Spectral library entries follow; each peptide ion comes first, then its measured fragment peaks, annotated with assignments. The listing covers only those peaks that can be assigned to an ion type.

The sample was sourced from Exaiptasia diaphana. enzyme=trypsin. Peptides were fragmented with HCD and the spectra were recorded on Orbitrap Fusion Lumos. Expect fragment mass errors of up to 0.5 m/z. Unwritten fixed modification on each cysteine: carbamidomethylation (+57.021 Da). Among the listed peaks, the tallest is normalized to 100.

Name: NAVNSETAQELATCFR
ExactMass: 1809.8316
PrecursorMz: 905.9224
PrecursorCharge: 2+
mzs: [1196.6, 186.2, 285.2, 1095.6, 1024.6, 896.5, 654.4, 767.5, 1526.7, 583.3, 1197.6, 158.1, 1412.7, 1096.6, 1527.7, 482.3, 1325.7, 1413.8, 175.1, 1025.5, 1326.7, 584.4, 268.1, 1007.5]
intensities: [100, 94, 88, 87, 72, 71, 70, 62, 60, 57, 55, 50, 44, 36, 35, 33, 32, 29, 27, 25, 24, 21, 21, 19]
ion: ["y10", "b2", "b3", "y9", "y8", "y7", "y5", "y6", "y13", "y4", "y10 isotope", "a2", "y12", "y9 isotope", "y13 isotope", "y3", "y11", "y12 isotope", "y1", "y8 isotope", "y11 isotope", "y4 isotope", "b3-NH3", "y8-NH3"]
Estimated probability: 99%

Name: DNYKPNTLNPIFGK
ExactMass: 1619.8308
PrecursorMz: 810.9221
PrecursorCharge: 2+
mzs: [129.2, 1100.7, 230.2, 561.4, 1101.7, 351.2, 136.0, 147.1, 1060.6, 204.2, 675.4, 615.2, 600.4, 213.1, 946.6, 788.4, 212.1, 1061.7, 120.2]
intensities: [100, 83, 71, 50, 47, 36, 35, 35, 28, 20, 19, 17, 15, 15, 13, 12, 12, 11, 11]
ion: ["y1-H2O", "y10", "b2", "y5", "y10 isotope", "y3", "immonium Y", "y1", "b9", "y2", "y6", "y11^2", "b5-H2O", "b2-NH3", "b8", "y7", "b2-H2O", "b9 isotope", "immonium F"]
Estimated probability: 99%